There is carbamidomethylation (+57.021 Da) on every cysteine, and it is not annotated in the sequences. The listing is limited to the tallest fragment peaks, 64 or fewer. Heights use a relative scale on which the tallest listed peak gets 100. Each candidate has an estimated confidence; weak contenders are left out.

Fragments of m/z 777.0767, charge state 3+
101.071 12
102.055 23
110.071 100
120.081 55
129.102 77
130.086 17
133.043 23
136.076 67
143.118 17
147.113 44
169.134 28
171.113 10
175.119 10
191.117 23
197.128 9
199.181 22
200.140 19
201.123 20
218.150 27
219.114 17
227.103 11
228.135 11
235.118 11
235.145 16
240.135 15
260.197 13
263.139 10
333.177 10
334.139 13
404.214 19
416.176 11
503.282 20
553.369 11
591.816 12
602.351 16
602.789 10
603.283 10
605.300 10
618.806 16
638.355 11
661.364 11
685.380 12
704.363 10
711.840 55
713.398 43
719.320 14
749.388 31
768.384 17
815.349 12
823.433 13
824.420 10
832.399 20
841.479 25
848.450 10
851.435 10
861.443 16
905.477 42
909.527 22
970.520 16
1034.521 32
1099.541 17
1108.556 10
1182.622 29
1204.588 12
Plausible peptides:
1. KPLTICPVTDGLEGVM[+15.9949]VVADAK (0.99)
Modifications: oxidation on M16 | Chemical formula: C101H173N25O33S2 | Calculated monoisotopic mass: 2328.2069 Da | Error: +0.6 ppm | Intensity explained: 44% | Cleavages seen: 14 of 21 | Measured neutral mass: 2328.208 Da | Order not shown by the fragments: K1-I5, P7-V8, T9-G11
Labelled peaks: y1+ 147.113; y2+ 218.150; y3+ 333.177; y4+ 404.214; y5+ 503.282; y6+ 602.351; y7+ 749.388; y8+ 848.450; y9+ 905.477; y10+ 1034.521; b5+ 553.369; b6+ 713.398; b8+ 909.527; b11+ 1182.622; b11++ 591.816; y1-H2O+ 129.102; y1-NH3+ 130.086; y2-H2O+ 200.140; y2-NH3+ 201.123; y9-CH4SO+ 841.479; y10-CH4SO+ 970.520; b13-NH3++ 704.363; imm. E 102.055; imm. C(cam) 133.043

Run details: Protease for the digest: trypsin. Instrument = Orbitrap Exploris 480.